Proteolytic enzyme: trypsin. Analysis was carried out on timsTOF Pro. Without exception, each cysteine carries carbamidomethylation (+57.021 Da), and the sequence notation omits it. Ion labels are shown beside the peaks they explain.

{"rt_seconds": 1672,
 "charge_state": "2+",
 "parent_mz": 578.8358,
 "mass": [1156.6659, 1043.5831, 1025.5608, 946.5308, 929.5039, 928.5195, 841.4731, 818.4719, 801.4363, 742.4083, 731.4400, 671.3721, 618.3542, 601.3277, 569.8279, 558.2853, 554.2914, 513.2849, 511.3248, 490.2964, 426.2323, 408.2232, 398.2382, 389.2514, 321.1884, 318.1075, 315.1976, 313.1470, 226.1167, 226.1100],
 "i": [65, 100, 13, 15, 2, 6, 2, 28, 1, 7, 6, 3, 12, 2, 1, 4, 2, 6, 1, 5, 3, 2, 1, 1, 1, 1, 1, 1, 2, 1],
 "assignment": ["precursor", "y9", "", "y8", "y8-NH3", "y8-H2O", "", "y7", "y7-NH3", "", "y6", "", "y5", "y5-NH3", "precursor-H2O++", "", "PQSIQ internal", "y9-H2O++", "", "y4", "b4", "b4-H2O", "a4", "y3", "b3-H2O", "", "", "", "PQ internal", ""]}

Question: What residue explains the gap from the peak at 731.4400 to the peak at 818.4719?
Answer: The step is 87.0319; serine (S) has residue mass 87.0320 and matches it.

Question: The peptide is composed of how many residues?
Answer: Residues: 10.

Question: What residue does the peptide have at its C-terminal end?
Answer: R (arginine).

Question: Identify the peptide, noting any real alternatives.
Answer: IPQSIQTLTR
Conf.: firm, 99%

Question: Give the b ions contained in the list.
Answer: b4.

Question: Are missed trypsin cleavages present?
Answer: It has none.

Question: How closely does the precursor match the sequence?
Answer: The calculated value is m/z 578.8379, and the resulting error is -3.6 ppm.